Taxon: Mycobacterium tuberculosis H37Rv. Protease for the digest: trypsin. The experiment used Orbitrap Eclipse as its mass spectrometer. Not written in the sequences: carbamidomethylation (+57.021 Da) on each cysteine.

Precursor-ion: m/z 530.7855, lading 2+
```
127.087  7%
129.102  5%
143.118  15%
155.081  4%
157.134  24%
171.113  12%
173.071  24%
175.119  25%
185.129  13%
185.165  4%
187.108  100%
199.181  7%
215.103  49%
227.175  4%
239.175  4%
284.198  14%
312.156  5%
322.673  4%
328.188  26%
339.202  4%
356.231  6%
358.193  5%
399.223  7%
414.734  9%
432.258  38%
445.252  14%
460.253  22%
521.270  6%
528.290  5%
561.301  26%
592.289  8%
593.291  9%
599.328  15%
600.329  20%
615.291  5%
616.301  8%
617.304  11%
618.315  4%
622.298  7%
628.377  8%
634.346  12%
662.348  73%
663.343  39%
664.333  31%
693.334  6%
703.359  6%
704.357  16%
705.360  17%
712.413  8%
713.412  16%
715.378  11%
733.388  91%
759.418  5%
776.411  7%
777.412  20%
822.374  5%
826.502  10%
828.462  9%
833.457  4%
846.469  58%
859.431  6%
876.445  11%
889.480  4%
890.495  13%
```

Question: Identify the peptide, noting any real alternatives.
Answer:
1) DVLATTGLDR: 99%

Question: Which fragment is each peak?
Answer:
int(LA-CO)	157.134
y(1)	175.119
int(LA)	185.129
a(2)	187.108
b(2)	215.103
y(6)-H2O++	322.673
b(3)	328.188
y(7)-H2O++	358.193
b(4)	399.223
y(8)-H2O++	414.734
y(4)	460.253
y(5)	561.301
y(6)	662.348
y(7)-H2O	715.378
y(7)	733.388
y(8)-H2O	828.462
y(8)	846.469
Probably mixed in: AVILAM(ox)GAAAR (2+), giving b(2) 171.113, b(3) 284.198, y(5) 445.252, y(6) 592.289, y(8) 776.411